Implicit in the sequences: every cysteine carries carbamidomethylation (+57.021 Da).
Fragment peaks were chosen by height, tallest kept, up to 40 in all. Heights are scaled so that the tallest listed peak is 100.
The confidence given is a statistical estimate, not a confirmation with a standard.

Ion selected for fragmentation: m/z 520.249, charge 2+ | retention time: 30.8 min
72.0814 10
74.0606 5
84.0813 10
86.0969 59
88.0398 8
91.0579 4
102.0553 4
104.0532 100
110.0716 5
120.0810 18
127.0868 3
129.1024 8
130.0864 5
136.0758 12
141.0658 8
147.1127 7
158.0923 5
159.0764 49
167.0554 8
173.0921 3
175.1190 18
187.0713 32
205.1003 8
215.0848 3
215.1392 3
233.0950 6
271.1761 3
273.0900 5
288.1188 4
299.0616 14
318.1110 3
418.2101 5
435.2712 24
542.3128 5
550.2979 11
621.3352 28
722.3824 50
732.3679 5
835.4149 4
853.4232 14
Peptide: N(deam)AMTADFLR [0.98]
Mods: deamidation on N1; Chemical formula: C44H70N12O15S; Theoretical neutral mass: 1038.4804 Da; Bond coverage: 6 of 8; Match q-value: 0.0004; Taxon: Acetivibrio thermocellus; Observed mass: 1038.483 Da; Order not shown by the fragments: N1-A2, F7-L8
Annotated peaks: 74.0606 is immonium T | 86.0969 is immonium L/I | 88.0398 is a1 | 104.0532 is immonium M | 120.0810 is immonium F | 158.0923 is y1-NH3 | 159.0764 is a2 | 173.0921 is internal-TA | 175.1190 is y1 | 187.0713 is b2 | 205.1003 is internal-MT-CO | 215.0848 is internal-MT-H2O | 233.0950 is internal-MT | 271.1761 is y2-NH3 | 288.1188 is internal-TAD | 318.1110 is b3 | 418.2101 is y7-H2O²⁺ | 435.2712 is y3 | 550.2979 is y4 | 621.3352 is y5 | 722.3824 is y6 | 835.4149 is y7-H2O | 853.4232 is y7

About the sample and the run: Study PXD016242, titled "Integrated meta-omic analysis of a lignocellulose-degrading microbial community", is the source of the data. Peptides were produced with trypsin as the protease. The peptide ions were fragmented by HCD; the mass spectrometer was Q Exactive.